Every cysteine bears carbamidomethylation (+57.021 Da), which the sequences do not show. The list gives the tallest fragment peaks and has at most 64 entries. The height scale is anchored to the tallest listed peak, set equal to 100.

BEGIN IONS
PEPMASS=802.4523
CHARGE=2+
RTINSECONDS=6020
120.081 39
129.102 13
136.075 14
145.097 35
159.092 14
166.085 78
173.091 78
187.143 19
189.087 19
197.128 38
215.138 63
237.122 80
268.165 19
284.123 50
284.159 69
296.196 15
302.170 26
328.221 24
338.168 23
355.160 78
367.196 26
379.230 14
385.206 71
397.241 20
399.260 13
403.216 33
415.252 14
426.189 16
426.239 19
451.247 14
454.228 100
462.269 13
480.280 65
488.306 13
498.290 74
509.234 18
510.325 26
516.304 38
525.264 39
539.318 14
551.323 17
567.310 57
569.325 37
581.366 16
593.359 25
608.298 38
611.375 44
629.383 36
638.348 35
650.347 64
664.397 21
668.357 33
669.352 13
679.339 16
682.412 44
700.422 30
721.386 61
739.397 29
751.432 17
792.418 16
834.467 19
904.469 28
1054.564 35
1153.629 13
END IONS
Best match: TSITLLAPADAVLTAF - 99%
Modified residues: none
Formula: C74H122N16O23
Calculated monoisotopic mass: 1602.8869 Da
Neutral mass: 1602.890 Da
Cleavage: one end was not made by the enzyme
Order not fixed by the main ion series: T1-S2, P8-A11
Explained peaks:
120.081  immonium F
166.085  y1
189.087  b2
237.122  y2
284.123  PAD internal
284.159  b3-H2O
302.170  b3
328.221  ITL internal
338.168  y3
355.160  APAD internal
385.206  b4-H2O
399.260  TLLA internal
403.216  b4
415.252  SITL internal
451.247  y4
454.228  PADAV internal
488.306  a5
498.290  b5-H2O
516.304  b5
567.310  PADAVL internal
611.375  b6-H2O
629.383  b6
682.412  b7-H2O
700.422  b7
904.469  y9
1054.564  b11
1153.629  b12

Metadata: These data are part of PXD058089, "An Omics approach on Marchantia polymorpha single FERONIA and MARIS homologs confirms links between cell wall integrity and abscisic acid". Source species: Marchantia polymorpha. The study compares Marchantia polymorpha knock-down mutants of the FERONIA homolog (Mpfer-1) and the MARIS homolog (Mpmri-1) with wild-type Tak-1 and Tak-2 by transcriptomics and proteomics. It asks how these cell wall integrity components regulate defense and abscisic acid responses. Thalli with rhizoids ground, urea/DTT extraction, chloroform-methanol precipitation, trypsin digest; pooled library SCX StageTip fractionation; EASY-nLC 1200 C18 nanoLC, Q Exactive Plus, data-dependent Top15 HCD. Digestion: trypsin. MS/MS on Q Exactive Plus, fragmentation by HCD.